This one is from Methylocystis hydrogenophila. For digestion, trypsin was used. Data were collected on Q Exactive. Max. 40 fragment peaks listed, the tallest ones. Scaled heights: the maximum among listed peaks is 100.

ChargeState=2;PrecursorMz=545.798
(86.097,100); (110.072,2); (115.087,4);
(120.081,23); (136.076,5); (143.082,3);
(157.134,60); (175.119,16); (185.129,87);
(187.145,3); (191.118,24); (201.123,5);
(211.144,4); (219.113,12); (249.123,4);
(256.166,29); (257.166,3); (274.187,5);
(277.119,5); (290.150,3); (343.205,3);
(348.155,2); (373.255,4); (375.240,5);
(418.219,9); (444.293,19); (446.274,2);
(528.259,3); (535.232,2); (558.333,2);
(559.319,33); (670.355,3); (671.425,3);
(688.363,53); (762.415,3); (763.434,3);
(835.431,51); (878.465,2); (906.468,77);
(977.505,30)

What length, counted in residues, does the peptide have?
Peptide length = 10 residues.

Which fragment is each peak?
y1 = 175.119 | y2 = 274.187 | y3 = 373.255 | y4 = 444.293 | y5 = 559.319 | y6 = 688.363 | y7 = 835.431 | y7²⁺ = 418.219 | y8 = 906.468 | y9 = 977.505 | b2 = 185.129 | b3 = 256.166 | y6-H2O = 670.355 | a2 = 157.134 | AA-CO internal = 115.087 | AA internal = 143.082 | AF-CO internal = 191.118 | AF internal = 219.113 | FE-CO internal = 249.123 | FE internal = 277.119 | AAF internal = 290.150 | AFE internal = 348.155 | immonium L/I = 86.097 | immonium F = 120.081

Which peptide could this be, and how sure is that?
LAAFEDAVVR [very strong]